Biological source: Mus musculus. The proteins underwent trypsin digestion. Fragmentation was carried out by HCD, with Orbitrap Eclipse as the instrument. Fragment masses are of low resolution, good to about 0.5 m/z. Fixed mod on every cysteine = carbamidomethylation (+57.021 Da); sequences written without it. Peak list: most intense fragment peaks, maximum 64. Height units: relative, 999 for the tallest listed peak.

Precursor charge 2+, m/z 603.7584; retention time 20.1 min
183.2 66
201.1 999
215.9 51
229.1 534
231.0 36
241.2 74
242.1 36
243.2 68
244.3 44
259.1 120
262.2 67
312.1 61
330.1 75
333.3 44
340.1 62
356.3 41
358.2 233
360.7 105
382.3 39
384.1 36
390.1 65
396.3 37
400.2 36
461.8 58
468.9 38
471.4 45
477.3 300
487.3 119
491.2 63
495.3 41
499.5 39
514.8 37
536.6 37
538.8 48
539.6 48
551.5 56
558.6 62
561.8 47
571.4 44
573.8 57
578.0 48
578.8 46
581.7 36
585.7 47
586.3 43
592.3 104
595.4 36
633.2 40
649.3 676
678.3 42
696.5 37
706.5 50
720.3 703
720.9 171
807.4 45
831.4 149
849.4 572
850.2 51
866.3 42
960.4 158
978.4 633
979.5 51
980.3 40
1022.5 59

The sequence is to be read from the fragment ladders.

The precursor's neutral mass is 1205.502 Da, given m/z 603.7584 and charge 2+.

y ladder, read from the C-terminal end, beginning with water plus a proton (19.018):
y2 262.2: +243.2 = a gap that may be D + K/Q, or E + N, or G + W, or R + S (this step gives no order)
y3 333.3: +71.1 = A
y4 390.1: +56.8 = G
y5 477.3: +87.2 = S
y6 592.3: +115.0 = D
y7 649.3: +57.0 = G
y8 720.3: +71.0 = A
y9 849.4: +129.1 = E
y10 978.4: +129.0 = E
From the end of the y ladder to the whole peptide (MH+): 228.1 = a gap that may be D + L/I, or E + V, or M + P, or N + N (this step gives no order)

b fragments, read from the N-terminus, starting with one proton (1.007):
b2 229.1: +228.1 = a gap that may be D + L/I, or E + V, or M + P, or N + N (this step gives no order)
b3 358.2: +129.1 = E
b4 487.3: +129.1 = E

Combined: (228.1 Da)EEAGDSGA(243.2 Da). These steps give only the mass of each gap.

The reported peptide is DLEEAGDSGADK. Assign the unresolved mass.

The gap of 228.1 is DL, calculated 228.111.
The gap of 243.2 is DK, calculated 243.122.
Total: 1205.505 Da calculated, 1205.502 Da from the precursor.

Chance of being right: 99%
Fragment ions:
ion	m/z
y2	262.2
y3	333.3
y4	390.1
y5	477.3
y6	592.3
y7	649.3
y8	720.3
y8^2+	360.7
y9	849.4
y10	978.4
b2	229.1
b3	358.2
b4	487.3
y9-18	831.4
y10-18	960.4
b3-18	340.1
a2	201.1
a3	330.1
y9 iso1	850.2
y10 iso1	979.5